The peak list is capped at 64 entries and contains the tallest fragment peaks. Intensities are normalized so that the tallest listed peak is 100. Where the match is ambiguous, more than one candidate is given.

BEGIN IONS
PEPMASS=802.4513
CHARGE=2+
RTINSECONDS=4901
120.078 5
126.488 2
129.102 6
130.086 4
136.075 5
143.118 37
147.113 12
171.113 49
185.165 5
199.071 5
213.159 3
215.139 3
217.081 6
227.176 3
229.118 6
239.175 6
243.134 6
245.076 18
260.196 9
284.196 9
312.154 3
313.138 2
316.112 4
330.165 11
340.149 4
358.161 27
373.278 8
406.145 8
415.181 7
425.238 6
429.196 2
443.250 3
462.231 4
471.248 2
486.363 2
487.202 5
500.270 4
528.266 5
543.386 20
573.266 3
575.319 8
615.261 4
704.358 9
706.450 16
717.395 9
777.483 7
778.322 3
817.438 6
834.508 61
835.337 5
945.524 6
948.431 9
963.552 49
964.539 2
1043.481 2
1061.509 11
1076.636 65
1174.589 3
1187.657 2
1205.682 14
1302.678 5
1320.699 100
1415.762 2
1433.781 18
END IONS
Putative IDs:
1. AVIN[Deamidated]ELEGAYGLLIK - high, 99%
Mods: deamidation on N4 | Chemical formula: C74H122N16O23 | Organism: Sordaria macrospora
Assigned peaks: 129.102 is y1-H2O; 130.086 is y1-NH3; 136.075 is immonium Y; 143.118 is a2; 147.113 is y1; 171.113 is b2; 185.165 is internal VI-CO; 213.159 is internal VI; 215.139 is internal EL-CO; 217.081 is internal N[Deamidated]E-CO; 227.176 is internal LL; 229.118 is internal IN[Deamidated]; 243.134 is internal EL; 245.076 is internal N[Deamidated]E; 260.196 is y2; 284.196 is b3; 340.149 is internal IN[Deamidated]E-H2O; 358.161 is internal IN[Deamidated]E; 373.278 is y3; 429.196 is internal ELEG; 471.248 is internal IN[Deamidated]EL; 486.363 is y4; 487.202 is internal N[Deamidated]ELE; 500.270 is a5; 528.266 is b5; 543.386 is y5; 706.450 is y6; 717.395 is y13++; 777.483 is y7; 834.508 is y8; 963.552 is y9; 1061.509 is b10; 1076.636 is y10; 1187.657 is y11-H2O; 1205.682 is y11; 1302.678 is y12-H2O; 1320.699 is y12; 1415.762 is y13-H2O; 1433.781 is y13

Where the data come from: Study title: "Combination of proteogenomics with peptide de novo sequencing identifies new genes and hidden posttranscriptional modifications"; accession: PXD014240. Sample source (organism): Sordaria macrospora. Experimental condition: strain: R19027 (wild type); genotype: wild type; genome: PRJNA391581; material: mycelium; time: 7 days; medium: BMM liquid medium; method: trypsin digestion, pH 8. Proteins were digested with trypsin.